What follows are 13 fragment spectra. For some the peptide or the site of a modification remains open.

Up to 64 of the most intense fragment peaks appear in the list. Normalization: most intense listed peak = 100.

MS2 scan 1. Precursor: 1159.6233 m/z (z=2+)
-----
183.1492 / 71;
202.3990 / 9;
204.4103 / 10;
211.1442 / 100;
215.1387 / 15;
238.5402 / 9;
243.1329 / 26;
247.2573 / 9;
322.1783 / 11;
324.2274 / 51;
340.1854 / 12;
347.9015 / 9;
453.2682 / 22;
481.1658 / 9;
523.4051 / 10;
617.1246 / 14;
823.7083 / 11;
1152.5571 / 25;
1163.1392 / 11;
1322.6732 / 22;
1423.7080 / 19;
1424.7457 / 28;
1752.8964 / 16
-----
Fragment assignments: -
Peptide: not identified

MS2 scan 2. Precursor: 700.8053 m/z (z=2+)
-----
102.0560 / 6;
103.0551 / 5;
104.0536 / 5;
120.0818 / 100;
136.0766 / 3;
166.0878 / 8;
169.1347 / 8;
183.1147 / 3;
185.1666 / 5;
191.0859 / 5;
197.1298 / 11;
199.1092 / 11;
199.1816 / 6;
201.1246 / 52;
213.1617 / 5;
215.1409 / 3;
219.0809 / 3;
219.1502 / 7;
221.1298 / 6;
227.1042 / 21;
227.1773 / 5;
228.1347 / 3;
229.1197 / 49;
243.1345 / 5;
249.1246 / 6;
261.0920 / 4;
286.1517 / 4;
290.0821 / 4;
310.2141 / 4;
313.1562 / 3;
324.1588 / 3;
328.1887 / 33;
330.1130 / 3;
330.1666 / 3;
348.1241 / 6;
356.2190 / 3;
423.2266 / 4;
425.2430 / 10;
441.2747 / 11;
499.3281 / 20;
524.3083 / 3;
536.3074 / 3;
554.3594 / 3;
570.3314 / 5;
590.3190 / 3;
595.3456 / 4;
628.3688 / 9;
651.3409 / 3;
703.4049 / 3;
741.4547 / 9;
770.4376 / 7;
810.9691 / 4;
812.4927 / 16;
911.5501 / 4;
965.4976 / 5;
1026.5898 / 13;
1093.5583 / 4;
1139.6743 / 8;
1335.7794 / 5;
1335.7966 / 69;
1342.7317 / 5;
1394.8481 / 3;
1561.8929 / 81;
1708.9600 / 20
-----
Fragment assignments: -
Peptide: unassigned

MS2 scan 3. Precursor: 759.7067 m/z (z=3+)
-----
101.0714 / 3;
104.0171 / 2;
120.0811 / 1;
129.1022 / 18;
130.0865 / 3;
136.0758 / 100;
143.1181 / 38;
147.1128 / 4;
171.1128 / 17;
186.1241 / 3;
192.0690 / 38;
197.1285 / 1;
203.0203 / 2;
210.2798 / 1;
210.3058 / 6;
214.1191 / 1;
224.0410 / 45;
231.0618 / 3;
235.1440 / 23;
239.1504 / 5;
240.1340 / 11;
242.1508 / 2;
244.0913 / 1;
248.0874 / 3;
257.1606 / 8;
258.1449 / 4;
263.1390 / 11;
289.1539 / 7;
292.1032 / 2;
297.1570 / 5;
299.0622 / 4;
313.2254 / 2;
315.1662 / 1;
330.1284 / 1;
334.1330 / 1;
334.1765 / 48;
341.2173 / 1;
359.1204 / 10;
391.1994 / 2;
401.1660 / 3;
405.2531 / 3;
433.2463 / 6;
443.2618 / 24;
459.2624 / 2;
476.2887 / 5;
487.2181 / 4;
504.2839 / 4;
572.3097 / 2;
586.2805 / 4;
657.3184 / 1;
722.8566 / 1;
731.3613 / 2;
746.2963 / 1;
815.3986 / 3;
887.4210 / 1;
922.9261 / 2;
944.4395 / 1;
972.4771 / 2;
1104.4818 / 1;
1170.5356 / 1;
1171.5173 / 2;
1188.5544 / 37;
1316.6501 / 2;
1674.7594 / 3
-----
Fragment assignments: y1+ +K (147.11) | y4+ +PAQ (443.26) | y5+ +E (572.31) | y7+ +EN (815.40) | y8+ +E (944.44) | y10+ +PF (1188.55) | y11+ +K (1316.65) | y12++ +Q (722.86) | y14+ +N[Deamidated]D (1674.76) | y15++ +V (887.42) | y16++ +A (922.93) | y17++ +V (972.48) | b2+ +GI (171.11) | b3+ +Y (334.18) | b4+ +V (433.25) | b5+ +A (504.28) | y1-H2O+ (129.10) | y1-NH3+ (130.09) | y2-H2O+ (257.16) | y2-NH3+ (258.14) | y10-H2O+ (1170.54) | y10-NH3+ (1171.52) | a2+ (143.12) | a4+ (405.25) | a5+ (476.29) | internal N[Deamidated]D (231.06) | internal YV-CO (235.14) | internal DQ (244.09) | internal YV (263.14) | internal PAQ (297.16) | internal VN[Deamidated]D (330.13) | internal N[Deamidated]DQ (359.12) | internal AVN[Deamidated]D (401.17) | internal N[Deamidated]DQK (487.22) | internal PFEENE (746.30) | immonium Q (101.07) | immonium F (120.08) | immonium Y (136.08)
Peptide: GIYVAVN[Deamidated]DQKPFEENEPAQK [95%]
Error: +1.0 ppm
Explained intensity: 73%

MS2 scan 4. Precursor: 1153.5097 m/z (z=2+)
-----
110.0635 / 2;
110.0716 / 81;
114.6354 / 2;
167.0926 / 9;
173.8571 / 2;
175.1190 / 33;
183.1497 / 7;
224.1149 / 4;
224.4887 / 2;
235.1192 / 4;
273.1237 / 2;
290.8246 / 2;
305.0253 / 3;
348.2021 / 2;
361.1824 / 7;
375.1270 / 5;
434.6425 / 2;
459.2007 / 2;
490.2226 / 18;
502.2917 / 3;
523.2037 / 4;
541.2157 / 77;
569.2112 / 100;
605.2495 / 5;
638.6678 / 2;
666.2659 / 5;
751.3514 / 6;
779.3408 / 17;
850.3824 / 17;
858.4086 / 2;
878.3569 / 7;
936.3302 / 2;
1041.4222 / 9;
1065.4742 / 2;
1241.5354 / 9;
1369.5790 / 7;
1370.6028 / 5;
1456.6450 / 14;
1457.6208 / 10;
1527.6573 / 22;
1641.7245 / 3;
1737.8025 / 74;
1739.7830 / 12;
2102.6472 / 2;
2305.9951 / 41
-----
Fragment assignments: y1+ +R (175.12) | y3+ +AD (361.18) | y4+ +E (490.22) | y5+ +D (605.25) | y7+ +SW (878.36) | y8+ +Y (1041.42) | y10+ +SI (1241.54) | y12+ +GA (1369.58) | y13+ +S (1456.65) | y14+ +A (1527.66) | y16+ +PL (1737.80) | b4+ (375.13) | b6+ +GH (569.21) | b7+ +P (666.27) | b8+ +L (779.34) | b9+ +A (850.38) | b12+ +SGA (1065.47) | y2-NH3+ (273.12) | a6+ (541.22) | a8+ (751.35) | parent+ (2306.00) | internal HP (235.12) | internal HPL (348.20) | immonium H (110.07)
Peptide: YN[Ammonia-loss]GGGHPLASGASIYSWDEADR [70%]

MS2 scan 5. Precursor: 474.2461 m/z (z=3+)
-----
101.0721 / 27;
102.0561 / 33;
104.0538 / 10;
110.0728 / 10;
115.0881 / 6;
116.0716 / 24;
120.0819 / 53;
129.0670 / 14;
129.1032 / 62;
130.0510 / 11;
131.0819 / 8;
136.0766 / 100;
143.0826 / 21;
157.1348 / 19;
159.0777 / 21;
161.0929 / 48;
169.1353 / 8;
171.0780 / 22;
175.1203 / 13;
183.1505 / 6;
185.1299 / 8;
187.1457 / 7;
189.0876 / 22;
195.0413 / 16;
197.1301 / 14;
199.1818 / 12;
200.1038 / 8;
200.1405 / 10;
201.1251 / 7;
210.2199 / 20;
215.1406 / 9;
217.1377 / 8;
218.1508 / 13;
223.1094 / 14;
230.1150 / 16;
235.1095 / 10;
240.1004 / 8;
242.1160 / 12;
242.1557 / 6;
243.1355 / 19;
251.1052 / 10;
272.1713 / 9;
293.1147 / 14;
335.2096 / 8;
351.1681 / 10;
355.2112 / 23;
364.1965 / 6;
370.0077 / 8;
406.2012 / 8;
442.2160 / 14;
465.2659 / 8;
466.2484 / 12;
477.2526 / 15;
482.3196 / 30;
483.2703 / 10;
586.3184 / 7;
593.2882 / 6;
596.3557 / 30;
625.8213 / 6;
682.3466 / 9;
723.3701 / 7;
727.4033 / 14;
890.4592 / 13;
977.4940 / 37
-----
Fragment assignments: y2+ +AK (218.15) | y3+ +H (355.21) | y4+ +Q (483.27) | y5+ +L (596.36) | y6+ +M (727.40) | y7+ +Y (890.46) | y8+ +S (977.49) | b2+ +TS (189.09) | y1-H2O+ (129.10) | y2-H2O+ (200.14) | y2-NH3+ (201.13) | y4-NH3+ (466.25) | b2-H2O+ (171.08) | b3-H2O+ (242.12) | b11-H2O++ (593.29) | a2+ (161.09) | internal SAA (230.12) | immonium Q (101.07) | immonium M (104.05) | immonium H (110.07) | immonium Y (136.08)
Peptide: TSAALSYMLQHAK [99%]
Error: -1.1 ppm
Explained intensity: 47%

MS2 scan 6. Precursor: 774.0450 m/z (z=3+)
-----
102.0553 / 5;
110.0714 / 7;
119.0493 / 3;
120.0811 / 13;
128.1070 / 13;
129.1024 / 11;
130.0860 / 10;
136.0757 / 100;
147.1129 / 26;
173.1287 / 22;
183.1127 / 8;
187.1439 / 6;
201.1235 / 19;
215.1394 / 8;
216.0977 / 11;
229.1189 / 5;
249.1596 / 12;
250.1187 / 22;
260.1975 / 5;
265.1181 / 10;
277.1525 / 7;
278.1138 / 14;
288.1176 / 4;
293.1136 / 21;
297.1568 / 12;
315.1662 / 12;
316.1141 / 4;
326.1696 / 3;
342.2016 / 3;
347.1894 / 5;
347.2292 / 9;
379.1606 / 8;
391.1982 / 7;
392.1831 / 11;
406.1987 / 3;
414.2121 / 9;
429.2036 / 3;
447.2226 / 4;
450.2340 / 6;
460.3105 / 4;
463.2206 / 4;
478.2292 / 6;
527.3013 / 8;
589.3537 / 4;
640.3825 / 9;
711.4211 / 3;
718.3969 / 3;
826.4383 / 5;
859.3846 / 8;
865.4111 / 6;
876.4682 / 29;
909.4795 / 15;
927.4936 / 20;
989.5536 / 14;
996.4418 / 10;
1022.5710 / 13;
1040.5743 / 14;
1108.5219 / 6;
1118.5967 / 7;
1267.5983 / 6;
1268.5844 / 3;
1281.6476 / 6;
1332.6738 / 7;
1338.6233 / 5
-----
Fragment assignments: y1+ +K (147.11) | y3+ +AE (347.19) | y7+ (859.38) | y8+ +H (996.44) | y11+ +SAL (1267.60) | y12+ +A (1338.62) | y15++ +YDL (865.41) | b2+ +VT (201.12) | b3+ +N (315.17) | b4+ +Y (478.23) | y1-H2O+ (129.10) | y1-NH3+ (130.09) | b2-H2O+ (183.11) | b3-H2O+ (297.16) | a2+ (173.13) | a4+ (450.23) | internal TN (216.10) | internal DL (229.12) | internal YI-CO (249.16) | internal NY-CO (250.12) | internal YI (277.15) | internal NY (278.11) | internal N[Deamidated]AE (316.11) | internal TNY (379.16) | internal NYI (391.20) | internal IYD (392.18) | internal YDLA (463.22) | immonium E (102.06) | immonium H (110.07) | immonium F (120.08) | immonium Y (136.08)
Peptide: VTNYIYDLASALHSFYN[Deamidated]AEK [95%]
Error: +3.1 ppm
Explained intensity: 59%

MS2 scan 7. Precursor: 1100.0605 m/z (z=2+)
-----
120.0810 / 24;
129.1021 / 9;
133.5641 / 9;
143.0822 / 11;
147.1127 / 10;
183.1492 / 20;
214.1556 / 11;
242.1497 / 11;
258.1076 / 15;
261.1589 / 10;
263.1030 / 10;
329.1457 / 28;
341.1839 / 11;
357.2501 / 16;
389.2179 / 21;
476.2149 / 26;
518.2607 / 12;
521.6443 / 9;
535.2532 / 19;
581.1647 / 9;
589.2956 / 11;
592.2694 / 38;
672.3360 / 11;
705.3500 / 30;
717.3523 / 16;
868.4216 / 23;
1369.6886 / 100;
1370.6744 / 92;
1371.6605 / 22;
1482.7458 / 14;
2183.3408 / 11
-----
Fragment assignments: y1+ +K (147.11) | y5+ (535.25) | y6+ +G (592.27) | y7+ +L (705.35) | y8+ +Y (868.42) | y12+ (1369.69) | y13+ +I (1482.75) | b2+ +AA (143.08) | b4+ +AD (329.15) | b5+ +F (476.21) | b6+ +L (589.30) | b7+ +Q (717.35) | y1-H2O+ (129.10) | internal LQ-CO (214.16) | internal LQ (242.15) | internal AAD (258.11) | internal FL (261.16) | internal DF (263.10) | internal FLQ (389.22) | immonium F (120.08)
Peptide: AAADFLQIPLYQYLGGFN[Ammonia-loss]SK [70%]

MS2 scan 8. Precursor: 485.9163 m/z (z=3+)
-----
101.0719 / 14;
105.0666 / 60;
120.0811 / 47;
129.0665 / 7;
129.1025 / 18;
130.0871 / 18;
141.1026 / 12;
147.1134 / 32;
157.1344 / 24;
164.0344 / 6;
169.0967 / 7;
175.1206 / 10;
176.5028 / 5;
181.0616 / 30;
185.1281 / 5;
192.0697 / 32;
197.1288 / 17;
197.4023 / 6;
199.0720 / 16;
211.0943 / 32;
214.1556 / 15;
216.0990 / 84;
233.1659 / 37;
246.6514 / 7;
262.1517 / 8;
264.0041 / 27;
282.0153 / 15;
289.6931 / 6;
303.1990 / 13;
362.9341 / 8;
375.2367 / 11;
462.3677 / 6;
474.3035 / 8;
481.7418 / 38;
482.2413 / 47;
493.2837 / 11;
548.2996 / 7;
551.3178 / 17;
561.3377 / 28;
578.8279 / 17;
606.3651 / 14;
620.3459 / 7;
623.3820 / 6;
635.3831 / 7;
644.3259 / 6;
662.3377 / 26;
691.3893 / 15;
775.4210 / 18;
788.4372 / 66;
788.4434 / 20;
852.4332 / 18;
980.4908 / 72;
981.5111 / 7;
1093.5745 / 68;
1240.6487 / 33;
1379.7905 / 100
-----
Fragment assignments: y1+ +R (175.12) | y2+ +S (262.15) | y3+ +L (375.24) | y4+ +V (474.30) | y5+ +S (561.34) | y8+ +N[Ammonia-loss]GH (852.43) | y9+ +Q (980.49) | y10+ +L (1093.57) | y11+ +F (1240.65) | b2+ +SQ (216.10) | y9-H2O++ (481.74) | y9-NH3++ (482.24) | b2-NH3+ (199.07) | immonium Q (101.07) | immonium F (120.08)
Peptide: SQFLQN[Ammonia-loss]GHSVLSR [70%]

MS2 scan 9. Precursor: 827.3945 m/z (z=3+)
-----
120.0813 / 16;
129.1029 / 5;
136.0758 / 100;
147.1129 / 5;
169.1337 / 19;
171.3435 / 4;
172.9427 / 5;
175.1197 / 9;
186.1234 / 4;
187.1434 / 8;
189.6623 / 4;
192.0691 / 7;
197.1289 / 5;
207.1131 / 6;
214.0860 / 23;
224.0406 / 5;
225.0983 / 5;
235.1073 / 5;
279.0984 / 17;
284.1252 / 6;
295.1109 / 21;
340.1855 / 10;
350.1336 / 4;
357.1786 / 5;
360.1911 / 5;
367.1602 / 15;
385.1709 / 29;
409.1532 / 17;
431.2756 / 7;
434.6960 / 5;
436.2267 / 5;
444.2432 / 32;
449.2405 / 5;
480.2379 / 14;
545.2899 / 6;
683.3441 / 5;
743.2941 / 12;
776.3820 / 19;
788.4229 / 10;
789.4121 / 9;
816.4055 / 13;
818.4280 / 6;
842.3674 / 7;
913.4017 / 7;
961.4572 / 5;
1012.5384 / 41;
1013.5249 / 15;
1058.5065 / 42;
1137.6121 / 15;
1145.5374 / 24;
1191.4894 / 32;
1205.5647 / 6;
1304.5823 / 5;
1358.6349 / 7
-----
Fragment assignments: y1+ +K (147.11) | y4+ +PAE (444.24) | y5+ +T (545.29) | y9+ (1012.54) | b2+ +SH (225.10) | b6+ (743.29) | b7+ +V (842.37) | b8+ +A (913.40) | b10+ +YD (1191.49) | b11+ +I (1304.58) | y1-H2O+ (129.10) | y8-H2O++ (449.24) | internal PIE (340.19) | internal AYD (350.13) | immonium Y (136.08)
Peptide: SHPYEEVAYDIYPIEQTPAEK isolated at M+1 [99%]
Explained intensity: 39%

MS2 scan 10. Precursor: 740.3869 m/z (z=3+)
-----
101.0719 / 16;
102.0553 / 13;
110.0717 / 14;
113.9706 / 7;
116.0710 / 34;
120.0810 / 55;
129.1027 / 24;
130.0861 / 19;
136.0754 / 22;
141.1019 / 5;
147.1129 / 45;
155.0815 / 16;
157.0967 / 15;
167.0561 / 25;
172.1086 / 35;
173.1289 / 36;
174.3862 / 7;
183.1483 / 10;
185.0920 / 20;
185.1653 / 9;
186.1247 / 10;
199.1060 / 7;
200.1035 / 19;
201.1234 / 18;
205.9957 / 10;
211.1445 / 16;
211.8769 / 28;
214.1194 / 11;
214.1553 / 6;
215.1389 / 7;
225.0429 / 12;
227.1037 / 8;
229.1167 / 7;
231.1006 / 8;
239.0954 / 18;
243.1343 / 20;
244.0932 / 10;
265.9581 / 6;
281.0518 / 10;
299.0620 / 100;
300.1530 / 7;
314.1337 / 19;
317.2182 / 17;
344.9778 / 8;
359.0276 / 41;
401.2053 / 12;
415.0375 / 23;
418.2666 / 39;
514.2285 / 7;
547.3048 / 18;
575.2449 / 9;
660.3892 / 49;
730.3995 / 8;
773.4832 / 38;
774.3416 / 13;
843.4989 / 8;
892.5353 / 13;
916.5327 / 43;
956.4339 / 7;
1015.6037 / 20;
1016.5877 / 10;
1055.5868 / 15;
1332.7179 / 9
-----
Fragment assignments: y1+ +K (147.11) | y3+ +GI (317.22) | y4+ +T (418.27) | y5+ +E (547.30) | y6+ +L (660.39) | y7+ +I (773.48) | y8+ +E[Methyl] (916.53) | y9+ +V (1015.60) | y12+ +STE (1332.72) | b2+ +QA (200.10) | b7+ (774.34) | y1-H2O+ (129.10) | y1-NH3+ (130.09) | y4-NH3++ (201.12) | b5-NH3+ (514.23) | b9-H2O+ (956.43) | a1+ (101.07) | a2+ (172.11) | internal LETG (401.21) | internal PSFDQ (575.24) | immonium E (102.06) | immonium F (120.08)
Peptide: QAPSFDQLSTEVE[Methyl]ILETGIK [90%]
Error: +0.9 ppm
Explained intensity: 44%

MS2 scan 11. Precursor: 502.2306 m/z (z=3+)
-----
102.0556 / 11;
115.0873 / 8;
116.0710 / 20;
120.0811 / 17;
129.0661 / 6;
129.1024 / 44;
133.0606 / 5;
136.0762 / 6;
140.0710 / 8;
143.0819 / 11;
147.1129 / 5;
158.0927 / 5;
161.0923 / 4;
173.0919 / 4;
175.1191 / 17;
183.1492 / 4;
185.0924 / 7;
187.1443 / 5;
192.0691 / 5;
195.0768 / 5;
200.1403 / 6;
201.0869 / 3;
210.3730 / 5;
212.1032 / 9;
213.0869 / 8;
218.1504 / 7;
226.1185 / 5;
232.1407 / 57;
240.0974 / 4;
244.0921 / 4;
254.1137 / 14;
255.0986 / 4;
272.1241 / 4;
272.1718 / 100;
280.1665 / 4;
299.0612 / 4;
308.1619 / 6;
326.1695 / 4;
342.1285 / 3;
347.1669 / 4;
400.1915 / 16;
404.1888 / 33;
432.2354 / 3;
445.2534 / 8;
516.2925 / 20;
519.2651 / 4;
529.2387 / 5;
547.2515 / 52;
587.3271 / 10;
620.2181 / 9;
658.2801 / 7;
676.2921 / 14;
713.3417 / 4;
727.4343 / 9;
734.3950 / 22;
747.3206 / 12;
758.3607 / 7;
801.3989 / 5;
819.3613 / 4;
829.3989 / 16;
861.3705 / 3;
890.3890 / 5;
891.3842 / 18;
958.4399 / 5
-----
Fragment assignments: y1+ +R (175.12) | y2+ +G (232.14) | y3+ +D (347.17) | y4+ +G (404.19) | y6+ +EE[Methyl] (676.29) | y7+ +A (747.32) | y8+ +N (861.37) | b2+ +DQ (244.09) | b3+ +R (400.19) | b6+ +FPN (758.36) | b7+ +A (829.40) | b8+ +E (958.44) | y1-NH3+ (158.09) | y5-H2O+ (529.24) | y6-H2O+ (658.28) | a7+ (801.40) | internal QRF (432.24) | immonium E (102.06) | immonium F (120.08)
Peptide: DQRFPNAEE[Methyl]GDGR [90%]
Error: -0.2 ppm
Explained intensity: 33%

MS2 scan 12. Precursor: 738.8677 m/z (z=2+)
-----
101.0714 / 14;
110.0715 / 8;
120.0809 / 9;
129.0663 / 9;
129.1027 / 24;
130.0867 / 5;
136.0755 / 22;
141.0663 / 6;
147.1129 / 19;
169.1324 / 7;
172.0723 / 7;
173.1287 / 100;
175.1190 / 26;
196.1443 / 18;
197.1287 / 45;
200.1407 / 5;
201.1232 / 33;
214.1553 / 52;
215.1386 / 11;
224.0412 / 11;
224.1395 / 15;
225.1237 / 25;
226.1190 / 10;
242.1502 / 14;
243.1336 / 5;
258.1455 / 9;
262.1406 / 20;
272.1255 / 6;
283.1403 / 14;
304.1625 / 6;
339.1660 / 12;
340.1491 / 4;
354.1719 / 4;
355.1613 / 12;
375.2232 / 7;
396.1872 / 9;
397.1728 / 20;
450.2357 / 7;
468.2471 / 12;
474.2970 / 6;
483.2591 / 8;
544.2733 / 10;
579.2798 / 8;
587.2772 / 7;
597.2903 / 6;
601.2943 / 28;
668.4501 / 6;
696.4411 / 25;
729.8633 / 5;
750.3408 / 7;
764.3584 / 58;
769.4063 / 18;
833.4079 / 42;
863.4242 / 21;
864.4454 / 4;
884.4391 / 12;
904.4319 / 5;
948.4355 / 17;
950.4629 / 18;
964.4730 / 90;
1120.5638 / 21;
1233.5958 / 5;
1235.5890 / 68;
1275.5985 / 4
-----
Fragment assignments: y1+ +R (175.12) | y2+ +E (304.16) | y4+ +PE[Methyl] (544.27) | y5+ +G (601.29) | y6+ +Y (764.36) | y7+ +V (863.42) | y8+ +T (964.47) | y10+ +GV (1120.56) | y11+ +D (1235.59) | b2+ +QL (242.15) | b2-H2O+ (224.14) | b2-NH3+ (225.12) | b3-H2O+ (339.17) | b3-NH3+ (340.15) | b4-H2O+ (396.19) | b4-NH3+ (397.17) | b6-NH3+ (597.29) | a1+ (101.07) | a2+ (214.16) | parent-H2O++ (729.86) | internal VT-CO (173.13) | internal VT (201.12) | internal GVT (258.15) | internal DGV (272.13) | immonium Y (136.08)
Peptide: QLDGVTVYGPE[Methyl]ER [80%]; or QLDGVTVYGPEE[Methyl]R [5%]
The peaks do not settle the modification site.

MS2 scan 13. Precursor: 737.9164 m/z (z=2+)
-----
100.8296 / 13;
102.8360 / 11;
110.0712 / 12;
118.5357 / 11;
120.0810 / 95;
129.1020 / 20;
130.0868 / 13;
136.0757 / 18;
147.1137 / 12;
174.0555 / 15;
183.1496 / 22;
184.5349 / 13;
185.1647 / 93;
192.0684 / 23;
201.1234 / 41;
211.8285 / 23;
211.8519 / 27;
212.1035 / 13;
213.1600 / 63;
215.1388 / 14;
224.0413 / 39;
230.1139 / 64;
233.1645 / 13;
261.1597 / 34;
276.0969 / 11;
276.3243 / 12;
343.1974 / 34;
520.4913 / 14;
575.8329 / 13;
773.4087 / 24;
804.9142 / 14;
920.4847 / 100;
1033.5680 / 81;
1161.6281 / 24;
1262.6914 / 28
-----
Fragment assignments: y6+ (773.41) | y7+ +F (920.48) | y8+ +L (1033.57) | y9+ +Q (1161.63) | b2+ +VI (213.16) | a2+ (185.16) | internal TQ-H2O (212.10) | internal IT (215.14) | internal TQ (230.11) | internal LF-CO (233.16) | internal LF (261.16) | internal ITQ (343.20) | immonium F (120.08)
Peptide: VITQLFE[Methyl]ENLVR [20%]; or VITQLFEE[Methyl]NLVR [20%]
The peaks do not settle the modification site.

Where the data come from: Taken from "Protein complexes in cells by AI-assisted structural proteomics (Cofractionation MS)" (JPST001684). organism=Bacillus subtilis subsp. subtilis str. 168. Protease used: trypsin. The instrument in this experiment was Q Exactive.